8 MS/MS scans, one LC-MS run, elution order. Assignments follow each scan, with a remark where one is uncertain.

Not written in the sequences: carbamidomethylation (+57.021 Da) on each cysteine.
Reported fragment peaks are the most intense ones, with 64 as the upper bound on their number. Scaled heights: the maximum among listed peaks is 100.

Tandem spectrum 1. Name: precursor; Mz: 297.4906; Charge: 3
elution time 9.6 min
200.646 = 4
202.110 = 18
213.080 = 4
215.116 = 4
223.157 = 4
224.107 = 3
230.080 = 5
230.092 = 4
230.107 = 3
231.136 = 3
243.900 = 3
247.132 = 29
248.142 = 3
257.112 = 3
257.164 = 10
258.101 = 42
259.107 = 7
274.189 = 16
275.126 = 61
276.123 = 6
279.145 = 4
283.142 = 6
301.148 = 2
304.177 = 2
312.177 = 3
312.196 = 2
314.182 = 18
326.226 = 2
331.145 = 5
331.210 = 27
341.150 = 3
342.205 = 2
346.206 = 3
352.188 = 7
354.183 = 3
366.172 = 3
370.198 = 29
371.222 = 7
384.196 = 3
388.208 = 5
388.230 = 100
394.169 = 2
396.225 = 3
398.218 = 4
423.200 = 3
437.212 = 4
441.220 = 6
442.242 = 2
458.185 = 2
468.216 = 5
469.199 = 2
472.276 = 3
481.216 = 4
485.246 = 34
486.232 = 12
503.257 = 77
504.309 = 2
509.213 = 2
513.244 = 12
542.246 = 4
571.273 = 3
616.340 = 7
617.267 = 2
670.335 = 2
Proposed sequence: HHLDGGVR, probability 99%
Modified residues: none
Matched intensity: 65%
Fragment matches: 388.230 is y4+; 503.257 is y5+; 275.126 is b2+; 485.246 is y5-H2O+; 247.132 is a2+; 370.198 is b3-H2O+; 331.210 is y3+; 314.182 is y3-NH3+; 274.189 is y2+; 486.232 is y5-NH3+; 257.164 is y2-NH3+; 616.340 is y6+; 388.208 is b3+; 542.246 is b5-H2O+; 423.200 is int HLDG; 257.112 is b2-H2O+

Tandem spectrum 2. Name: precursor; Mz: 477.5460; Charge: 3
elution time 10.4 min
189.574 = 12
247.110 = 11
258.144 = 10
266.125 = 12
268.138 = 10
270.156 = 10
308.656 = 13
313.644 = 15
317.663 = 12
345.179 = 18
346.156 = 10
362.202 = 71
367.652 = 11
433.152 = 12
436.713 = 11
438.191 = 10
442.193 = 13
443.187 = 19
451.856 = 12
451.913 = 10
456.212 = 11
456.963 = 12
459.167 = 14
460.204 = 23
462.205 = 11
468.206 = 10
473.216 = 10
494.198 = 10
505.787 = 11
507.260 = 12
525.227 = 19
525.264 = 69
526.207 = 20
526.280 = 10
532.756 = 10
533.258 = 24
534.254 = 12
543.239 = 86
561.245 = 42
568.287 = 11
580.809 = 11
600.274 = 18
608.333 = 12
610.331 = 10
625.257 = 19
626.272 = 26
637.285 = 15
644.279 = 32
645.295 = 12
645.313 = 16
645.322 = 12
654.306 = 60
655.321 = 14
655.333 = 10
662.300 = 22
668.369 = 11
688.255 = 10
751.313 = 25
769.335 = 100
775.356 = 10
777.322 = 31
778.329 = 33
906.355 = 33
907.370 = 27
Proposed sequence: KTDDTTDEYSQK, probability 99%
Modified residues: none
Matched intensity: 55%
Fragment matches: 769.335 is y6+; 543.239 is b5-H2O+; 362.202 is y3+; 525.264 is y4+; 654.306 is y5+; 561.245 is b5+; 906.355 is b8+; 644.279 is b6-H2O+; 777.322 is b7+; 751.313 is y6-H2O+; 533.258 is a5+; 460.204 is b4+; 662.300 is b6+; 526.207 is b9-H2O++; 345.179 is b3+; 637.285 is y5-NH3+; 442.193 is b4-H2O+; 433.152 is int TDDT; 507.260 is y4-H2O+; 258.144 is y2-NH3+

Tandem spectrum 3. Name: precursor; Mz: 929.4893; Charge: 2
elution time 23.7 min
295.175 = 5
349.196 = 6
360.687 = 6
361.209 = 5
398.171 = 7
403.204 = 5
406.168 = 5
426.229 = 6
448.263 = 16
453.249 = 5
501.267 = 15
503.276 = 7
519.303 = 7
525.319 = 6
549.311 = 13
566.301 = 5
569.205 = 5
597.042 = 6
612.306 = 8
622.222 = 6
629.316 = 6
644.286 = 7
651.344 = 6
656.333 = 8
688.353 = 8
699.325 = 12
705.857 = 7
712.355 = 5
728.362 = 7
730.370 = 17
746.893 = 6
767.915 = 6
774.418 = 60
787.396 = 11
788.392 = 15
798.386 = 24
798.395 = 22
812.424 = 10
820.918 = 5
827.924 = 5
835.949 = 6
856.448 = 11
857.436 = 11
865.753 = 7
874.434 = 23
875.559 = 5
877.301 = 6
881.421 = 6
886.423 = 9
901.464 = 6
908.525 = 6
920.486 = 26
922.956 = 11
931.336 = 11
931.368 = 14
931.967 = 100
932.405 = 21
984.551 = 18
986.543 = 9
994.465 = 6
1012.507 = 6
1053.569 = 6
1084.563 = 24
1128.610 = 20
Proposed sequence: GKVTDQTGSPLPGATVMAK, probability 99%
Modified residues: none
Matched intensity: 42%
Fragment matches: 774.418 is y8+; 920.486 is p-H2O++; 1084.563 is b11+; 874.434 is b9+; 1128.610 is y12+; 984.551 is y10+; 730.370 is b7+; 448.263 is y4+; 501.267 is b5+; 549.311 is y5+; 787.396 is b8+; 856.448 is b18++; 612.306 is b6-NH3+; 705.857 is b15++; 728.362 is y15-NH3++; 629.316 is b6+; 349.196 is y3+; 746.893 is b16-NH3++; 1053.569 is y11-H2O+; 827.924 is y17-H2O++; 403.204 is int ATVM; 712.355 is b7-H2O+; 820.918 is b17++

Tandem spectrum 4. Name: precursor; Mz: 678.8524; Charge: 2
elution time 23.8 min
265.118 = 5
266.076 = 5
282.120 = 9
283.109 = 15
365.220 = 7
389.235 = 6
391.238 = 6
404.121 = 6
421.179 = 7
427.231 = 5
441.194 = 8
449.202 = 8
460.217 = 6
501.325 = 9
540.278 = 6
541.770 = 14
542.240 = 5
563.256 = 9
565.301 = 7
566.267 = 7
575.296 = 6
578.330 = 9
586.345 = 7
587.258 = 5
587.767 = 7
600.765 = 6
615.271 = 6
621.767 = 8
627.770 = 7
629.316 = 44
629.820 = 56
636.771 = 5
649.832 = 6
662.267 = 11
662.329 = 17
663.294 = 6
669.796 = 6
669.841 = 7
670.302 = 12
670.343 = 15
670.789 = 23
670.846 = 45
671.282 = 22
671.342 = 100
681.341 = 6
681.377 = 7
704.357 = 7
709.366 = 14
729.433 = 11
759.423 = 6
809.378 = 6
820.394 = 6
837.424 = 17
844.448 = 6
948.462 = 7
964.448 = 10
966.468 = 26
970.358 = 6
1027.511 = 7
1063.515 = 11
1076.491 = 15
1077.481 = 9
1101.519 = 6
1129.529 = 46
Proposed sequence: VKYEQMGQVFK, probability 99%
Modified residues: none
Matched intensity: 33%
Fragment matches: 629.820 is y10++ iso1; 1129.529 is y9+; 629.316 is y10++; 966.468 is y8+; 837.424 is y7+; 670.343 is p-NH3++; 709.366 is y6+; 1063.515 is b9+; 964.448 is b8+; 578.330 is y5+; 669.841 is p-H2O++; 948.462 is y8-H2O+; 820.394 is y7-NH3+

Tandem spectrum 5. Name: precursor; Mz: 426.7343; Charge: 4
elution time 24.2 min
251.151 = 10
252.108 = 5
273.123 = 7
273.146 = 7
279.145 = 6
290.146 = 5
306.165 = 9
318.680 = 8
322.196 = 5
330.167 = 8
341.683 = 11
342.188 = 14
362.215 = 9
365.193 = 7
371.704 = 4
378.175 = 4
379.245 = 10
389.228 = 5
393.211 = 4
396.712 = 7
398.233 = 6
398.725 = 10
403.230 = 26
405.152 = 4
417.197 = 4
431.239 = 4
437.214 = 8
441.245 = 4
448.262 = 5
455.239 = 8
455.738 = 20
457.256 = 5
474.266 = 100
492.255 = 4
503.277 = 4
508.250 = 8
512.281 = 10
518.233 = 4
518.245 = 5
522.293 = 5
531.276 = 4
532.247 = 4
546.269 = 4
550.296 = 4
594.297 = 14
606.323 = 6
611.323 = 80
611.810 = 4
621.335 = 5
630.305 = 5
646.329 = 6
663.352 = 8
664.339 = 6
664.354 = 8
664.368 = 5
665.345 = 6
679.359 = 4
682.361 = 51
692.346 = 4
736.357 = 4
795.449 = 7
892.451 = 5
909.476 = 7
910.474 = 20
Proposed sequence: KLHNSTLDLAHALDR, probability 99%
Modified residues: none
Matched intensity: 74%
Fragment matches: 474.266 is y4+; 611.323 is y5+; 682.361 is y6+; 403.230 is y3+; 910.474 is y8+; 455.738 is y8++; 594.297 is y5-NH3+; 341.683 is y6++; 251.151 is int LH; 379.245 is b3+; 512.281 is y9++; 306.165 is y5++; 362.215 is b3-NH3+; 437.214 is int DLAH; 664.354 is y6-H2O+; 455.239 is b8++; 663.352 is y12++; 330.167 is int TLD; 273.123 is y2-NH3+; 795.449 is y7+; 909.476 is b8+; 365.193 is int LHN; 665.345 is y6-NH3+; 398.233 is y7++; 606.323 is y11++; 664.339 is b6-NH3+; 892.451 is b8-NH3+; 389.228 is y7-H2O++; 290.146 is y2+; 252.108 is int HN; 417.197 is int STLD; 503.277 is b9-NH3++

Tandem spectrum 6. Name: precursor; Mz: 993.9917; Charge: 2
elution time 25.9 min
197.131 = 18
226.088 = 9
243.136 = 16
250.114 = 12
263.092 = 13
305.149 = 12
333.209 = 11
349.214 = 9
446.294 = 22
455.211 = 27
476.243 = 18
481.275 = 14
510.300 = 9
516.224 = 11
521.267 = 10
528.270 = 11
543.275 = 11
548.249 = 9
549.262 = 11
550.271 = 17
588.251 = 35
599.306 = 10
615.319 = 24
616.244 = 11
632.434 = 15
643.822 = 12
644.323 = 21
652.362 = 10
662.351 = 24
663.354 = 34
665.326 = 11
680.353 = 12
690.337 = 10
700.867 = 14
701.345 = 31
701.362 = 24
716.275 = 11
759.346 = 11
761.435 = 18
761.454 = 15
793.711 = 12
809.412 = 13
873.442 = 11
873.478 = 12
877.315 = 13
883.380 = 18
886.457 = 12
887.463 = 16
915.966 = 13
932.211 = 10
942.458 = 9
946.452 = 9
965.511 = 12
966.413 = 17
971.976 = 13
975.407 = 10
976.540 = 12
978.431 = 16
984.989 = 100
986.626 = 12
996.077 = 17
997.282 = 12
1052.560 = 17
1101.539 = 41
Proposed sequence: EIETDLGKPMPSTGNLER, probability 90%
Modified residues: none
Matched intensity: 31%
Fragment matches: 984.989 is p-H2O++; 1101.539 is y10+; 588.251 is b5+; 701.345 is b6+; 455.211 is b4-H2O+; 615.319 is y11++; 243.136 is b2+; 886.457 is b8+; 643.822 is y12++; 965.511 is b9-H2O+; 549.262 is b10-NH3++; 873.442 is y8+

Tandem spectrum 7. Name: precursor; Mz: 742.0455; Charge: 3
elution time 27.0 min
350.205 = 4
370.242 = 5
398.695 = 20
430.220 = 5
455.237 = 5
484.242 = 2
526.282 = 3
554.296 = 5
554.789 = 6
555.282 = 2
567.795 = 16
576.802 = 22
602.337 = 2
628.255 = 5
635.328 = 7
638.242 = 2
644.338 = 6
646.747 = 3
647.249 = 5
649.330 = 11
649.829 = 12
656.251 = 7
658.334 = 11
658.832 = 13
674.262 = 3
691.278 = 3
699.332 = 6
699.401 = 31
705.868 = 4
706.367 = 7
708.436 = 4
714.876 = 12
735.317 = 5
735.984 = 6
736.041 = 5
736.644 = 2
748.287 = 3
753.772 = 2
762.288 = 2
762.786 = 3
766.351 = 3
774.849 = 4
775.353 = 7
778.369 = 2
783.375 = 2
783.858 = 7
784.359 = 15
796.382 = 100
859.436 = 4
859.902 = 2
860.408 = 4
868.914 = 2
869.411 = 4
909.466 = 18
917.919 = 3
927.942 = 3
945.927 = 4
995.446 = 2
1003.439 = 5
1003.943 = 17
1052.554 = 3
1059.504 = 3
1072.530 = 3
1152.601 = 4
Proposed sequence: KLQPQIDGGNTYLPSGAYSSK, probability 90%
Modified residues: none
Matched intensity: 58%
Fragment matches: 796.382 is y8+; 576.802 is b11++; 398.695 is y8++; 909.466 is y9+; 567.795 is b11-H2O++; 658.832 is b12++ iso1; 649.829 is b12-NH3++; 714.876 is b13++; 658.334 is b12++; 649.330 is b12-H2O++; 706.367 is b13-NH3++; 699.332 is y7+; 736.041 is p-H2O+++; 455.237 is y9++; 370.242 is b3+; 1152.601 is b11+; 705.868 is b13-H2O++; 708.436 is b6+; 526.282 is b10++; 1072.530 is y10+; 927.942 is y18++; 484.242 is y4+; 778.369 is y8-H2O+; 555.282 is y5+

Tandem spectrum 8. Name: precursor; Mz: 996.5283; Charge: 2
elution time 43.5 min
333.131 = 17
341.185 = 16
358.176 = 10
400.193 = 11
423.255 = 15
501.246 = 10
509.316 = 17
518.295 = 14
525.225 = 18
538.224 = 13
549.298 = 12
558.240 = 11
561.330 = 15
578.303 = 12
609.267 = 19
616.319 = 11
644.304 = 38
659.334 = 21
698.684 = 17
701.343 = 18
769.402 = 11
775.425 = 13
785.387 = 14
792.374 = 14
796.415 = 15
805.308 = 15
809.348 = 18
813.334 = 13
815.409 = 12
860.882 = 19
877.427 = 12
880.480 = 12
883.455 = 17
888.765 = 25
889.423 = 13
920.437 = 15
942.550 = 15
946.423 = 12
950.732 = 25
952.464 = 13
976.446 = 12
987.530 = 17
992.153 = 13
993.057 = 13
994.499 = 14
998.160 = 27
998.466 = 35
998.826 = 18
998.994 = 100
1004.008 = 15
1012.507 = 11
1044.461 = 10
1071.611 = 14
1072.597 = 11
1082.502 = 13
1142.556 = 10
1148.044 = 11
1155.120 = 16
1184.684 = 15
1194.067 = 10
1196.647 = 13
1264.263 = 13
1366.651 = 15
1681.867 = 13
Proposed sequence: TPSNMIPLGTIAPEFYLK, probability 60%
Fragment matches: 644.304 is b6+; 987.530 is p-H2O++; 423.255 is y3+; 796.415 is y6+; 994.499 is b10-H2O+; 1196.647 is b12+; 1012.507 is b10+

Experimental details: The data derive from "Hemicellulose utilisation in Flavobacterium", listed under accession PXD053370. The biological material was derived from Flavobacterium sp. F52. Conditions of this sample: strain: DSM2064 (UW101); material: whole cells; medium: minimal A medium with xyloglucan. Cleavage enzyme: trypsin. Analysis was carried out on Orbitrap Fusion.